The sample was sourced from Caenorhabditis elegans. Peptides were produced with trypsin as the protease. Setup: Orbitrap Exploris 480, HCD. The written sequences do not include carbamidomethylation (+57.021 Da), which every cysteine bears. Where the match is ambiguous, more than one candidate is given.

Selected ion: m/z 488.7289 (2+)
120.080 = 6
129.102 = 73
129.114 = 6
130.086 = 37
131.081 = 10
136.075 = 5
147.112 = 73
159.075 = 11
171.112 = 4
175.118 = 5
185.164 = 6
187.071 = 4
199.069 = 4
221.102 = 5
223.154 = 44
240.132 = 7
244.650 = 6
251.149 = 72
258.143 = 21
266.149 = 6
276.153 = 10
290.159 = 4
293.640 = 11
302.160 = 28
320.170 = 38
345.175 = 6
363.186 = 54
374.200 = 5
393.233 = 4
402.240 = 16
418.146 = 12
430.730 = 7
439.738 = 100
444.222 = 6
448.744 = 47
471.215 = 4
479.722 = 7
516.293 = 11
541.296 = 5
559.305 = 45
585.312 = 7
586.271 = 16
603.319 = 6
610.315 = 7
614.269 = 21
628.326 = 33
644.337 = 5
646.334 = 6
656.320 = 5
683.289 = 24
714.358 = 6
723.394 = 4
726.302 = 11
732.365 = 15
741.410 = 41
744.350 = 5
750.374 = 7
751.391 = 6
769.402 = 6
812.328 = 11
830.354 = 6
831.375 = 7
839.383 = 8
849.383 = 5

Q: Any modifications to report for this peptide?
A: Yes. Modification(s): phosphorylation on S3.

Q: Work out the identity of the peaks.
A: y1-H2O 129.102; y1-NH3 130.086; y1 147.112; a2 223.154; b2 251.149; y2-H2O 258.143; y2 276.153; b6-H3PO4^2+ 302.160; b3-H3PO4 320.170; y3-H2O 345.175; y3 363.186; b3 418.146; precursor-H3PO4^2+ 439.738; precursor-H2O^2+ 479.722; b5-H3PO4 516.293; y5-H2O 541.296; y5 559.305; a5 586.271; b6-H3PO4 603.319; b5 614.269; y6-H3PO4 628.326; b6-H2O 683.289; y6 726.302; b7-H3PO4 732.365; y7-H3PO4 741.410; b7-H2O 812.328; y7 839.383

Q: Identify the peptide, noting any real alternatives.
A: {"HLS[Phospho]PVSEK": "high"}

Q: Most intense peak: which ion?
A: At m/z 439.738: precursor-H3PO4^2+, corresponding to the whole peptide after loss of phosphoric acid.

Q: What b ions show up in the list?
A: b2, b3 and b5.